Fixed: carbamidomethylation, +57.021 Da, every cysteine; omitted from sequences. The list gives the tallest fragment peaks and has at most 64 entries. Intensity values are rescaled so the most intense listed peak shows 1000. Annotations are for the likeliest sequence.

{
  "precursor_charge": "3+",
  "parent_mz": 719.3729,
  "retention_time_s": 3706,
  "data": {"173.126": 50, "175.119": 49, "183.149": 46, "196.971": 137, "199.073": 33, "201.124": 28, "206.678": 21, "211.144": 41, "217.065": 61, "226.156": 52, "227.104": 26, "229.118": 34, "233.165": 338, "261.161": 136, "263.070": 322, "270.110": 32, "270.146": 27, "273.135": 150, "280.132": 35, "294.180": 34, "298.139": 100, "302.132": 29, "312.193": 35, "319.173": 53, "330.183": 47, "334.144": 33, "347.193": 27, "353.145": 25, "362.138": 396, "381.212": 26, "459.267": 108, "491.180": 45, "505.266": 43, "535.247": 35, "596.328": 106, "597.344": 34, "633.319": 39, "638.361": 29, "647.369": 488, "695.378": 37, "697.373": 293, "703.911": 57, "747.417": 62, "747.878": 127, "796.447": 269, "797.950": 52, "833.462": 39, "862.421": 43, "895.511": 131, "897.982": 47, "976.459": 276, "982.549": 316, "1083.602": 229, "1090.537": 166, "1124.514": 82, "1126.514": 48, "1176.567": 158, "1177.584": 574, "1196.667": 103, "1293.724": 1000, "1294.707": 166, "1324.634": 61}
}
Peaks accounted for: y1 +R = 175.119 | y4 +GNL = 459.267 | y5 +H = 596.328 | y6 +T = 697.373 | y7 +V = 796.447 | y8 +V = 895.511 | y9 +S = 982.549 | y10 +T = 1083.602 | y11 +L = 1196.667 | y12 +P = 1293.724 | y12++ = 647.369 | y13++ +L = 703.911 | y14++ +S = 747.417 | y15++ +T = 797.950 | y16++ +A = 833.462 | y17++ +E = 897.982 | b2 +M[Oxidation]D = 263.070 | b3 +V = 362.138 | b4 +E = 491.180 | y12-H2O++ = 638.361 | b2-CH4SO = 199.073 | b3-CH4SO = 298.139 | a3 = 334.144 | internal-LP-CO = 183.149 | internal-SL = 201.124 | internal-LP = 211.144 | internal-VE = 229.118 | internal-PLT-H2O = 294.180 | internal-EAT = 302.132 | internal-PLT = 312.193
Top hit: M[Oxidation]DVEATSLPLTSVVTHGNLR
Reliability: confident, 99%
Modified residues: oxidation on M1; Theoretical neutral mass: 2155.0943 Da; Bond coverage: 16 of 19; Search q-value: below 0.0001; Protein match: Vacuolar protein sorting-associated protein 29 (SMACR_02505, A0A8S8ZA87); Taxon: Sordaria macrospora; Precursor neutral mass: 2155.097 Da; Order taken from the database: M1-D2, G17-L19
Probable co-eluting peptide: IFSIDDLQSAAEK (2+), giving b2 = 261.161 | y3 = 347.193 | y6 = 633.319 | y9 = 976.459 | b10 = 1090.537 | y11 = 1176.567

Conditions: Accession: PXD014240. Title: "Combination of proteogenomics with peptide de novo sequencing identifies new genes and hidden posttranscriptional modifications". The sample derives from Sordaria macrospora. Experimental condition: strain: R19027 (wild type); genotype: wild type; genome: PRJNA391581; material: mycelium; time: 7 days; medium: BMM liquid medium; method: trypsin digestion, pH 8. The proteins were cleaved with trypsin.